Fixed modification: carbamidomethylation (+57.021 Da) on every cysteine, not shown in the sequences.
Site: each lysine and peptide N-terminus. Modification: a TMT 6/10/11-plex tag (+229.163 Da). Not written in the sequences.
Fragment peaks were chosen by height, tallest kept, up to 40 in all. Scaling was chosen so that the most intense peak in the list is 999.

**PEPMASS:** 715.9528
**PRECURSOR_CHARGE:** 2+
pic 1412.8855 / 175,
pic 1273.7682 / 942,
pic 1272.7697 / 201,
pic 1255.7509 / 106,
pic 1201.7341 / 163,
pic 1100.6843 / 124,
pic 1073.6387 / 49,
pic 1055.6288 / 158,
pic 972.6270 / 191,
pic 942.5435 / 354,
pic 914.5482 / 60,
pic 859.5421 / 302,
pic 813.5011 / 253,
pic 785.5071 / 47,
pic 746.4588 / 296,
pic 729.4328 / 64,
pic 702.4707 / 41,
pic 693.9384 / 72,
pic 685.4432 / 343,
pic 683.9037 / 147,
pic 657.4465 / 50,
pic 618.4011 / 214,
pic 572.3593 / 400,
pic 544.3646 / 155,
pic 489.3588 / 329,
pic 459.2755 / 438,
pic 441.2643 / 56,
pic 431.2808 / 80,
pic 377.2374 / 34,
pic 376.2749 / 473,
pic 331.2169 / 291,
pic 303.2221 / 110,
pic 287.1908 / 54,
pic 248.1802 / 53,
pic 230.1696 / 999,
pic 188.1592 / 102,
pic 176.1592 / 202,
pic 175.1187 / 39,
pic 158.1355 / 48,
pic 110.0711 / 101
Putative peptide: TQLLQELK
Reliability: secure, 99%
Close rivals: none
Molecular formula: C59[13C]8H117N13[15N]2O18
Calculated mass: 1429.8910 Da
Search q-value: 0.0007
Source protein: CLIC N-terminal domain-containing protein (NEMVEDRAFT_v1g242968, A7S5C0)
Protein's organism: Nematostella vectensis
Residues whose order the peaks leave open: none
Assignments: 230.1696 intact tag; 376.2749 y1; 459.2755 b2; 572.3593 b3; 942.5435 b6; 685.4432 b4; 489.3588 y2; 859.5421 y5; 746.4588 y4; 331.2169 b1; 813.5011 b5; 618.4011 y3; 972.6270 y6; 1055.6288 b7; 544.3646 a3; 1100.6843 y7; 303.2221 a1; 431.2808 a2; 729.4328 y4-NH3; 914.5482 a6; 441.2643 b2-H2O; 657.4465 a4; 785.5071 a5

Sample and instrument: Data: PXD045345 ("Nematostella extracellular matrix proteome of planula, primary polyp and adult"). organism=Nematostella vectensis. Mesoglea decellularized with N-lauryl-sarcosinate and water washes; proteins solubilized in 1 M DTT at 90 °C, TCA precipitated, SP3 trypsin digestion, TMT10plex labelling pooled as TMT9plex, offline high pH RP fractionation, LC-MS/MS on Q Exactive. Sample details: material: decellularized mesoglea (extracellular matrix). The digest was prepared with trypsin. Recorded on Q Exactive.